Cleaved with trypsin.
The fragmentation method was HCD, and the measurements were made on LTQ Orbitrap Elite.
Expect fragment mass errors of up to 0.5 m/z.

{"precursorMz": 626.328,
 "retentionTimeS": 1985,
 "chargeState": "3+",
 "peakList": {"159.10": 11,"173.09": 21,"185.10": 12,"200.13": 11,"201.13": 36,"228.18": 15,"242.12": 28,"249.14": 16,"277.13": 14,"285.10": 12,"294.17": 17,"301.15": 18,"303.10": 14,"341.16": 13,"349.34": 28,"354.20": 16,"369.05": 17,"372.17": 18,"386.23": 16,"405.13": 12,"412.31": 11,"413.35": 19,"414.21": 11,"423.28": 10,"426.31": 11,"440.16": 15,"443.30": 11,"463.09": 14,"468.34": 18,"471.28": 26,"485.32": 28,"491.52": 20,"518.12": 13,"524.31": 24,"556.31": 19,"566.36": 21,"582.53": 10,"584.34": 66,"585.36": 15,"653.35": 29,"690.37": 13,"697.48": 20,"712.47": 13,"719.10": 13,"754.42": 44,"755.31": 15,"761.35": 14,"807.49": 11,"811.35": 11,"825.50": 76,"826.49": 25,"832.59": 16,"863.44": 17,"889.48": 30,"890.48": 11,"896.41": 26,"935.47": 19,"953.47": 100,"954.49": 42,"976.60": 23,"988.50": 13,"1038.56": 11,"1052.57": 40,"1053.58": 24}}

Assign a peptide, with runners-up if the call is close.
LSGGVAVIQVGAATETEM(ox)K
How sure: confident, 99%
Other candidates: nothing close

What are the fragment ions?
953.47: y9 | 825.50: y7 or b9 | 584.34: b7 | 754.42: y6 | 954.49: y9 isotope | 1052.57: y10 | 201.13: b2 | 653.35: y5 | 485.32: b6 | 896.41: y8 | 1053.58: y10 isotope | 524.31: y4 | 566.36: b7-H2O | 173.09: a2 | 697.48: b8 | 491.52: b11^2+ | 413.35: b9^2+ or y7^2+ | 294.17: y2 | 755.31: y6 isotope | 585.36: b7 isotope | 277.13: y2-NH3 | 463.09: b10^2+ | 719.10: b16-H2O^2+ | 807.49: b9-H2O or y7-H2O | 423.28: y3

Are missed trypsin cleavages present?
None present.

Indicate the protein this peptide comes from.
Chaperonin GroEL (groEL, B8I5W0, Ruminiclostridium cellulolyticum), residues 370 to 388.